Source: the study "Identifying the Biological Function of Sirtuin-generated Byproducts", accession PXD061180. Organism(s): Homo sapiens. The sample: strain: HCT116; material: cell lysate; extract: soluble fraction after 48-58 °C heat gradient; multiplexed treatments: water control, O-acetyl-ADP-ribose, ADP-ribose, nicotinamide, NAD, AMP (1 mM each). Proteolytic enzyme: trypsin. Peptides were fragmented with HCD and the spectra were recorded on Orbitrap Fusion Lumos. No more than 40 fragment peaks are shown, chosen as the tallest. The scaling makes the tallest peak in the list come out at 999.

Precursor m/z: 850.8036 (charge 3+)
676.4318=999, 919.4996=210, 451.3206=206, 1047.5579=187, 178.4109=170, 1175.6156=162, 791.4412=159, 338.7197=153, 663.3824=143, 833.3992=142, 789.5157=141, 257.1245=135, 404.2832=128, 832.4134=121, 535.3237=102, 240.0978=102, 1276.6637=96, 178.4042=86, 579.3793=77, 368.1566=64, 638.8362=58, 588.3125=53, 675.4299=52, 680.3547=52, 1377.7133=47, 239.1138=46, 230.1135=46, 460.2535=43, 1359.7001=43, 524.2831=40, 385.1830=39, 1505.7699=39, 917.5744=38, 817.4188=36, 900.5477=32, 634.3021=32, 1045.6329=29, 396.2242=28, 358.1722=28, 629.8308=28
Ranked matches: {"(tmtpro)-VMQQQQQTTQQQLPQK(tmtpro)": 0.99}
Mods: a TMTpro tag on the N-terminus and a TMTpro tag on K16; Molecular formula: C96[13C]14H186N28[15N]4O34S; Theoretical neutral mass: 2549.3881 Da; Mass error: +0.3 ppm; Explained intensity: 74%; Bond coverage: 15 of 15; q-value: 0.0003; Precursor neutral mass: 2549.389 Da; Order not fixed by the main ion series: none
Ion assignments: internal-QT at 230.1135; internal-QQ at 257.1245; y3++ at 338.7197; internal-QQT at 358.1722; internal-QQQ at 385.1830; b1 at 404.2832; y1 at 451.3206; b2 at 535.3237; y2 at 579.3793; b3 at 663.3824; y3 at 676.4318; y4 at 789.5157; b4 at 791.4412; y5-NH3 at 900.5477; y5 at 917.5744; b5 at 919.4996; y6 at 1045.6329; b6 at 1047.5579; b7 at 1175.6156; b8 at 1276.6637; b9-H2O at 1359.7001; b9 at 1377.7133; b10 at 1505.7699